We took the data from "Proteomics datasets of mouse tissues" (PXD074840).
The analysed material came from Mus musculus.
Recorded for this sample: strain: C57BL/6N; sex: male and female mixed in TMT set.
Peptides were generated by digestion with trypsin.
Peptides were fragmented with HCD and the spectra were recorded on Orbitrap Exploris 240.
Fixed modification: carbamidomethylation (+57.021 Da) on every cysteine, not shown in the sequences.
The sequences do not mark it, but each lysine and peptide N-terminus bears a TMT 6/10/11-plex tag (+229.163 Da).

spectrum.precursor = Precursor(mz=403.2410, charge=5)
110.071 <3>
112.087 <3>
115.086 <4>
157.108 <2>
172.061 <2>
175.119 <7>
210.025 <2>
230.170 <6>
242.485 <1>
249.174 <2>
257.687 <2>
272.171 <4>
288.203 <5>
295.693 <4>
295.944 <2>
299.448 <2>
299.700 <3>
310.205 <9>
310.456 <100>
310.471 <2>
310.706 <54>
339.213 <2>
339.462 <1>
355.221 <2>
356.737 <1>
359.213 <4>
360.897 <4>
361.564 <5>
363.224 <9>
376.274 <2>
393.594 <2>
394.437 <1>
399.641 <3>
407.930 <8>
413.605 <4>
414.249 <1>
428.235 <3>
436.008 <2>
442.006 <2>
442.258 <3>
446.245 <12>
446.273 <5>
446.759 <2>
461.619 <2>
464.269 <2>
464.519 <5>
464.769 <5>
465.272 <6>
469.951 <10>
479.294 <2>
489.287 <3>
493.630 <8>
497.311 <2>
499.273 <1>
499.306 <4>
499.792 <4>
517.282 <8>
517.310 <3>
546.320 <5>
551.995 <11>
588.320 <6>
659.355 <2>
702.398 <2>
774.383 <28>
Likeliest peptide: ESAAADKRPTVRPR, confident
Modifications: only the fixed ones | Calculated mass: 2011.1693 Da | Precursor mass error: -0.3 ppm | Explained intensity: 29% | Cleavages seen: 9 of 13 | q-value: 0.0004 | Protein's organism: Mus musculus | Precursor neutral mass: 2011.169 Da
Peak identities:
112.087  immonium R-17
157.108  y1-18
175.119  y1
230.170  cleaved tag
242.485  y6(3+)
272.171  y2
359.213  b1
363.224  y6(2+)
399.641  p-18(5+)
413.605  y8(3+)
428.235  b2-18
446.245  b2
489.287  a3
499.273  b3-18
499.306  y11(3+)
517.282  b3
551.995  y13(3+)
588.320  b4
659.355  b5
774.383  b6